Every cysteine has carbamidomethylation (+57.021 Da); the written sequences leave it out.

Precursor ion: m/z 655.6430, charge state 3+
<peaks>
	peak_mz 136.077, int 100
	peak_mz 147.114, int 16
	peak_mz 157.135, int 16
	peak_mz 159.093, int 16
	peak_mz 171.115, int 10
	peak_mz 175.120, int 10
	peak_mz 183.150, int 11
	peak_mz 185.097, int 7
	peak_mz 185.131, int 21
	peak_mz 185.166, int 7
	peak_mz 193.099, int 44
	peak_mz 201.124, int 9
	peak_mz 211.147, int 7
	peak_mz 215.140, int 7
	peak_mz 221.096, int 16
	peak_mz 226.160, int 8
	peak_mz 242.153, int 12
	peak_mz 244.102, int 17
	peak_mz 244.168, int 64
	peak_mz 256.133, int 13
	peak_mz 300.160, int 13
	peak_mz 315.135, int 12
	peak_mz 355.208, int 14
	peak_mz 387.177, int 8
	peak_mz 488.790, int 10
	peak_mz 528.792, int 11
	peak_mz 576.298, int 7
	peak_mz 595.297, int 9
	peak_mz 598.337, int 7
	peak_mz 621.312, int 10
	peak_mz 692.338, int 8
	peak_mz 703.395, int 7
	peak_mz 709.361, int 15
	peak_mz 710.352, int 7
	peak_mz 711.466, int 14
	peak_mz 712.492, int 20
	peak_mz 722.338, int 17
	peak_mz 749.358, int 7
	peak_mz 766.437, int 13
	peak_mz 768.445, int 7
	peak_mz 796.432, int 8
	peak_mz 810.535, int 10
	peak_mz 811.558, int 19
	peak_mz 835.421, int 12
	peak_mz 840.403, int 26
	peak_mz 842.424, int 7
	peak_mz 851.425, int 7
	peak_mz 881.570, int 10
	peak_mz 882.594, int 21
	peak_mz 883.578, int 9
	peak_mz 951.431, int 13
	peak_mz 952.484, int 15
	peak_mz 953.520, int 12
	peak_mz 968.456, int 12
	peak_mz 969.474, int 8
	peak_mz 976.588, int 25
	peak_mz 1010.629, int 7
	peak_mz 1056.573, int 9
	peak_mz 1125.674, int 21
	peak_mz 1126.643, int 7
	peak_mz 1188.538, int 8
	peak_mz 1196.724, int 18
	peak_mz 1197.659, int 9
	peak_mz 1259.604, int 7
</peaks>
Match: GYEGWLAGYQMNFETAK
ID confidence: 90%
Could also be: none
PTMs: none
Precursor mass error: +15.1 ppm
Matched intensity: 34%
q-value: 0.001
From protein: Non-selective voltage-gated ion channel VDAC1 (VDAC1, P21796)
Protein's organism: Homo sapiens
Peptide ends: one end was not made by the enzyme
Residues whose order the peaks leave open: G1-Y2, E3-L6, G8-Y9, F13-A16
Matched peaks: 136.077 immonium Y, 147.114 y1, 159.093 immonium W, 193.099 a2, 201.124 y2-17, 221.096 b2, 242.153 int. LAG, 595.297 y5, 692.338 y6-17, 709.361 y6, 840.403 y7, 951.431 y8-17, 968.456 y8, 1188.538 y10, 1259.604 y11

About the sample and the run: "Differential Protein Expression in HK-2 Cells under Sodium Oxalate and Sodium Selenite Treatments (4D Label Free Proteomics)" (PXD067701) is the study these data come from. The specimen is from Homo sapiens. Recorded for this sample: strain: HK-2; material: cells; treatment: sodium oxalate. Cleavage enzyme: trypsin. The fragmentation method was HCD, and the measurements were made on Q Exactive.